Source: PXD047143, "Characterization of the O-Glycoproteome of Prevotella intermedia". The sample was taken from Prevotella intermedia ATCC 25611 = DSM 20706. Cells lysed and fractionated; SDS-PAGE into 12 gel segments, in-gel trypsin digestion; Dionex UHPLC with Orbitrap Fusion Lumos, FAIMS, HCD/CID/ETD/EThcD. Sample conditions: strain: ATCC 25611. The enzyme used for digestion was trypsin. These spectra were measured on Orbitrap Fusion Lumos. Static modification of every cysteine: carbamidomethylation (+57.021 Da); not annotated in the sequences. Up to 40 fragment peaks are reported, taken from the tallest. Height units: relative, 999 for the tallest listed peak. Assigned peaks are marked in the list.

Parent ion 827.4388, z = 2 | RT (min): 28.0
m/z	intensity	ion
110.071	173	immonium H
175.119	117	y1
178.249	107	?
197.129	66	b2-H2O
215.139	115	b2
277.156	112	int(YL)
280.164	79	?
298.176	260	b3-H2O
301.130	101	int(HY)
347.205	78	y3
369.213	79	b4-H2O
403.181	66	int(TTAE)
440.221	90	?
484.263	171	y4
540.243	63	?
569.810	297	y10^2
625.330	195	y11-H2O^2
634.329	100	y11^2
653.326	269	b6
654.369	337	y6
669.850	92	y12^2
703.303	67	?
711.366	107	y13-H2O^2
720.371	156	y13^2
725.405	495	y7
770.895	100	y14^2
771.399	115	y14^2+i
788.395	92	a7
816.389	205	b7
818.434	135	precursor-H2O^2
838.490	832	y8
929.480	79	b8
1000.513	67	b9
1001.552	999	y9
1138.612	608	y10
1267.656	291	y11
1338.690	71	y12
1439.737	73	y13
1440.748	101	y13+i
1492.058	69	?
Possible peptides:
  ITTAEHYLAGIHATR, almost certain
Molecular formula: C73H116N22O22
Intensity explained: 94%
Bond coverage: 12 of 14
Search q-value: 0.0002
Stretches of unproven order: G10-I11, A13-T14